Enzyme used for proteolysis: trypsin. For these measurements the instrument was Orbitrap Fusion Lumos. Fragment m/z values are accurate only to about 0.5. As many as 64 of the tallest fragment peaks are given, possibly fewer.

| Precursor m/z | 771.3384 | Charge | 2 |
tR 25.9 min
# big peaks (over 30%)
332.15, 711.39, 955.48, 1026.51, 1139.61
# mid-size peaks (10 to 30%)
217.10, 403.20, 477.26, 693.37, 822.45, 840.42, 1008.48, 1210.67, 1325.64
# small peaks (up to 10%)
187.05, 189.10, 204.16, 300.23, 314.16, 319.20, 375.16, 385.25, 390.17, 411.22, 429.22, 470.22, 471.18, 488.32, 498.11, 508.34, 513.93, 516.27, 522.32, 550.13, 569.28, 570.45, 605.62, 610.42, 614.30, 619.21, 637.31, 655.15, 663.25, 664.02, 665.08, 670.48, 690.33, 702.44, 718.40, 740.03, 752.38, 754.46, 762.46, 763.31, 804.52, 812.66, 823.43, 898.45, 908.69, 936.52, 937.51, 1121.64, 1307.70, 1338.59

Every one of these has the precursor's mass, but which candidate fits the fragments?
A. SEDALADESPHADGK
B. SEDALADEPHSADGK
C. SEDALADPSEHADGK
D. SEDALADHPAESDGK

Option B, SEDALADEPHSADGK. Count of matched b and y ions: 20 for A, 22 for B, 19 for C and 19 for D.

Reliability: high
Annotated peaks: y2 at 204.16, y3 at 319.20, y4 at 390.17, y5 at 477.26, y6 at 614.30, y7 at 711.39, y8 at 840.42, y9 at 955.48, y10 at 1026.51, y10(2+) at 513.93, y11 at 1139.61, y11(2+) at 570.45, y12 at 1210.67, y13 at 1325.64, b2 at 217.10, b3 at 332.15, b4 at 403.20, b5 at 516.27, b7 at 702.44, b13 at 1338.59, y2-17 at 187.05, y7-18 at 693.37, y8-18 at 822.45, y10-18 at 1008.48, y11-18 at 1121.64, y13-18 at 1307.70, b3-18 at 314.16, b4-18 at 385.25, b6-18 at 569.28, a2 at 189.10, a4 at 375.16, a5 at 488.32, precursor-18(2+) at 762.46